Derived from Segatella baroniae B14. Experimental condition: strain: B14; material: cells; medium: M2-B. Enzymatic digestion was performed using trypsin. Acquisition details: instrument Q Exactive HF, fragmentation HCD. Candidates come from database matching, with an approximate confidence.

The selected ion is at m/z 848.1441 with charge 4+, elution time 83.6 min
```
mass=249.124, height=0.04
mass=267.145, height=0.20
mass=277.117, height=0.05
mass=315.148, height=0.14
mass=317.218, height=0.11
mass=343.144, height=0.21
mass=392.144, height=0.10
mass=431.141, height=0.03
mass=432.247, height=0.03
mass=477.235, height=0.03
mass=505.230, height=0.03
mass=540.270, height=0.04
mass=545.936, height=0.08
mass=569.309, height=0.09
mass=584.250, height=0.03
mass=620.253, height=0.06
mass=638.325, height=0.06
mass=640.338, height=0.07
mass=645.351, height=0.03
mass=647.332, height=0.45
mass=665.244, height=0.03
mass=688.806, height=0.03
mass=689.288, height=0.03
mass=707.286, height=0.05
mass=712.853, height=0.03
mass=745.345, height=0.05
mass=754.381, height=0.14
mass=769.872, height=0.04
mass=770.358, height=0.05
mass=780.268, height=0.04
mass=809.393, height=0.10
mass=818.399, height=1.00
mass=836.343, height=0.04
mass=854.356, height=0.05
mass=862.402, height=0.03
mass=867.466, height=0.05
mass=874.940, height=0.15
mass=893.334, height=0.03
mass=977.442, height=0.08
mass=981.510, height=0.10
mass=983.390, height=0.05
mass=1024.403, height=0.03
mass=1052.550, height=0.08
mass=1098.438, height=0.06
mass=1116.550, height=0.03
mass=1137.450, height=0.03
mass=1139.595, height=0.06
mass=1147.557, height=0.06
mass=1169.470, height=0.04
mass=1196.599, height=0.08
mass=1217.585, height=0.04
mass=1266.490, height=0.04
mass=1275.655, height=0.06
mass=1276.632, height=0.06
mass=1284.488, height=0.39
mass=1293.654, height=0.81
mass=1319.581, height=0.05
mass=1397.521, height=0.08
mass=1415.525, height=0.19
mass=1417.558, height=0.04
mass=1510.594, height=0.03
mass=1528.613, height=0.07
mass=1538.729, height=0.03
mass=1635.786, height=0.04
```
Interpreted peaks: 317.218 -> y3+, 432.247 -> y4+, 569.309 -> y5+, 640.338 -> y6+, 754.381 -> y7+, 867.466 -> y8+, 981.510 -> y9+, 1052.550 -> y10+, 1139.595 -> y11+, 1196.599 -> y12+, 1293.654 -> y13+, 647.332 -> y13++, 712.853 -> y14++, 1538.729 -> y16+, 769.872 -> y16++, 1635.786 -> y17+, 818.399 -> y17++, 545.936 -> y17+++, 874.940 -> y18++, 277.117 -> b2+, 392.144 -> b3+, 505.230 -> b4+, 620.253 -> b5+, 707.286 -> b6+, 854.356 -> b7+, 983.390 -> b8+, 1098.438 -> b9+, 1169.470 -> b10+, 1284.488 -> b11+, 1415.525 -> b12+, 1528.613 -> b13+, 1275.655 -> y13-H2O+, 1276.632 -> y13-NH3+, 638.325 -> y13-H2O++, 809.393 -> y17-H2O++, 689.288 -> b6-H2O+, 836.343 -> b7-H2O+, 1266.490 -> b11-H2O+, 1397.521 -> b12-H2O+, 1510.594 -> b13-H2O+, 249.124 -> a2+, 477.235 -> a4+, 343.144 -> internal PGGM, 431.141 -> internal EDAD
Shortlist:
1) FEDIDSFEDADMLLLPGGMPGSANLNAHDGLK (very high)
Elemental formula: C147H225N37O51S2; Precursor error: -3.5 ppm; Order not fixed by the main ion series: F1-E2, G30-K32